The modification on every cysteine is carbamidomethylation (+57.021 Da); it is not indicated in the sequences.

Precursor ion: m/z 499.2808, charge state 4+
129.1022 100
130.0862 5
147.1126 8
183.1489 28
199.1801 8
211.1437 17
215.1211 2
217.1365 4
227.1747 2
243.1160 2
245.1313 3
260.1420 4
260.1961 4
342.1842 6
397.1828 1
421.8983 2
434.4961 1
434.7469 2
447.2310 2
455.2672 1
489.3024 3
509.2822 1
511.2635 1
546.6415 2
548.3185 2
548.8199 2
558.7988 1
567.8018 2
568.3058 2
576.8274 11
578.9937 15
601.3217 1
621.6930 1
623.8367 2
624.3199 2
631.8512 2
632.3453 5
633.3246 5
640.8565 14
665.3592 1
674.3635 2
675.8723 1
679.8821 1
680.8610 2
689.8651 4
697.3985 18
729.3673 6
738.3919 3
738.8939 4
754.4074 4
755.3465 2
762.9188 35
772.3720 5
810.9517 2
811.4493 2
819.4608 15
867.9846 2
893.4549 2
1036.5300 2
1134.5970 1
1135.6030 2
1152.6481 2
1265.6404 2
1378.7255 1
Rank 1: MKPLMLQGHERAITQIK, very high
PTMs: none; Formula: C87H152N26O23S2; Calculated mass: 1993.0965 Da; Mass error: -1.2 ppm; Matched intensity: 81%; Bond coverage: 11 of 16; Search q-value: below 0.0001; Protein match: Eukaryotic translation initiation factor 3 subunit I (LOC113494477, A0A7E5VK21); Organism: Trichoplusia ni; Stretches of unproven order: H9-I13, T14-Q15
Ions assigned:
129.1022 100 y1-H2O
130.0862 5 y1-NH3
147.1126 8 y1
183.1489 28 int PL-CO
199.1801 8 ?
211.1437 17 int PL
215.1211 2 ?
217.1365 4 int LM-CO
227.1747 2 ?
243.1160 2 b2-NH3
245.1313 3 int LM
260.1420 4 b2
260.1961 4 y2
342.1842 6 int PLM
397.1828 1 ?
421.8983 2 ?
434.4961 1 y15⁴⁺
434.7469 2 y15⁴⁺ iso1
447.2310 2 ?
455.2672 1 int PLML
489.3024 3 y4
509.2822 1 ?
511.2635 1 ?
546.6415 2 y14³⁺
548.3185 2 y9²⁺
548.8199 2 y9²⁺ iso1
558.7988 1 ?
567.8018 2 ?
568.3058 2 ?
576.8274 11 y10²⁺
578.9937 15 y15³⁺
601.3217 1 b5
621.6930 1 y16³⁺
623.8367 2 ?
624.3199 2 ?
631.8512 2 y11-H2O²⁺
632.3453 5 y11-NH3²⁺
633.3246 5 ?
640.8565 14 y11²⁺
665.3592 1 ?
674.3635 2 ?
675.8723 1 ?
679.8821 1 ?
680.8610 2 ?
689.8651 4 ?
697.3985 18 y12²⁺
729.3673 6 ?
738.3919 3 ?
738.8939 4 ?
754.4074 4 y13-NH3²⁺
755.3465 2 ?
762.9188 35 y13²⁺
772.3720 5 ?
810.9517 2 y14-NH3²⁺
811.4493 2 y14-NH3²⁺ iso1
819.4608 15 y14²⁺
867.9846 2 y15²⁺
893.4549 2 ?
1036.5300 2 ?
1134.5970 1 ?
1135.6030 2 ?
1152.6481 2 y10
1265.6404 2 ?
1378.7255 1 ?

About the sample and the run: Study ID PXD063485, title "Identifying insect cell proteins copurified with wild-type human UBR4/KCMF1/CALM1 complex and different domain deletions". Organism: Trichoplusia ni. The sample: strain: High Five cells; material: purified recombinant human UBR4/KCMF1/CALM1 complex with copurified insect proteins; extract: HisTrap affinity and size-exclusion purification. Peptides were produced with trypsin as the protease. Instrument: Orbitrap Exploris 480; fragmentation: HCD.